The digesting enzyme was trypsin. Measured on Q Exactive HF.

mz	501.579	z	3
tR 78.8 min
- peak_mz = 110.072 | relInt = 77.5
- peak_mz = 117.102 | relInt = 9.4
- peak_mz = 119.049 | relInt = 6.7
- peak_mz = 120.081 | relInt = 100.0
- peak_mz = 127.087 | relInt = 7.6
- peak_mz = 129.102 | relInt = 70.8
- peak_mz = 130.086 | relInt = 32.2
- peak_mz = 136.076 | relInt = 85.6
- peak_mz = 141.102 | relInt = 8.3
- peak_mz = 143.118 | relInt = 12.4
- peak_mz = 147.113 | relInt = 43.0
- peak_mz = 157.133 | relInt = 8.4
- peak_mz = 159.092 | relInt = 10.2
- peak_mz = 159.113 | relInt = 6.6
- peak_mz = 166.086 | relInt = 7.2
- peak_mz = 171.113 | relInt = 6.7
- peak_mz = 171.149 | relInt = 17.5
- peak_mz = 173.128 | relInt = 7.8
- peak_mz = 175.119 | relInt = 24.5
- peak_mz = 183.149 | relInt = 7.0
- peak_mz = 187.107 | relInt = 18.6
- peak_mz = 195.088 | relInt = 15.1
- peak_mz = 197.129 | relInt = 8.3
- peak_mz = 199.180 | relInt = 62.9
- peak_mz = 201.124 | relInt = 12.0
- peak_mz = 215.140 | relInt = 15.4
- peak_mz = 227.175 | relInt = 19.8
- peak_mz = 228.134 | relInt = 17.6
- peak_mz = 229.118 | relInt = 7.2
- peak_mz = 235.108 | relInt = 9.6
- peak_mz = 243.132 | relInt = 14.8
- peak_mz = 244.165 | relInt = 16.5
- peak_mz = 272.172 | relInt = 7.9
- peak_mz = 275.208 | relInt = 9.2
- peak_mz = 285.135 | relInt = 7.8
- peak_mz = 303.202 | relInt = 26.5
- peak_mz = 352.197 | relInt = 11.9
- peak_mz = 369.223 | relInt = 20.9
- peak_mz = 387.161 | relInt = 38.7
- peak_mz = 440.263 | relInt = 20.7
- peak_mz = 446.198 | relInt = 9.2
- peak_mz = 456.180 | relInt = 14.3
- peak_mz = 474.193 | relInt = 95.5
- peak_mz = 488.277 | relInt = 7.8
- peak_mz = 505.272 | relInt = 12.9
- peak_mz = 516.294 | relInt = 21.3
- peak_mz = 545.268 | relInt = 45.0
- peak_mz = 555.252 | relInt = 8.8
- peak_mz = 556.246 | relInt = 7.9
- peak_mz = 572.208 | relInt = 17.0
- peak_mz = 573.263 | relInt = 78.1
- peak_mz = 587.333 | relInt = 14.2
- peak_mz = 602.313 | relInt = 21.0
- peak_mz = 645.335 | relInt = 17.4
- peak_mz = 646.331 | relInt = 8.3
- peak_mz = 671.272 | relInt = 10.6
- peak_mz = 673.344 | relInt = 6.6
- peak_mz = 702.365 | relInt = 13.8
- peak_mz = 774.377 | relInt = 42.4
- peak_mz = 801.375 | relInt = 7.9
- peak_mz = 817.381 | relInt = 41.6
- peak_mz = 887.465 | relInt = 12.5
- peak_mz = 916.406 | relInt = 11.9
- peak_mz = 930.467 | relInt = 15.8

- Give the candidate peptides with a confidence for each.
  1. RDDSVLDDFHGVK [0.99]

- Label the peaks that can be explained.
  Imm-H at 110.072, Imm-F at 120.081, y1-H2O at 129.102, y1-NH3 at 130.086, y1 at 147.113, internal-SV-CO at 159.113, internal-SV at 187.107, internal-HG at 195.088, internal-LD-CO at 201.124, internal-LD at 229.118, internal-FH at 285.135, y3 at 303.202, b3 at 387.161, y4 at 440.263, a4 at 446.198, b4-H2O at 456.180, b4 at 474.193, a5 at 545.268, b5-H2O at 555.252, b5-NH3 at 556.246, b5 at 573.263, y5 at 587.333, y6 at 702.365, b7 at 801.375, y7 at 817.381, b8 at 916.406, y8 at 930.467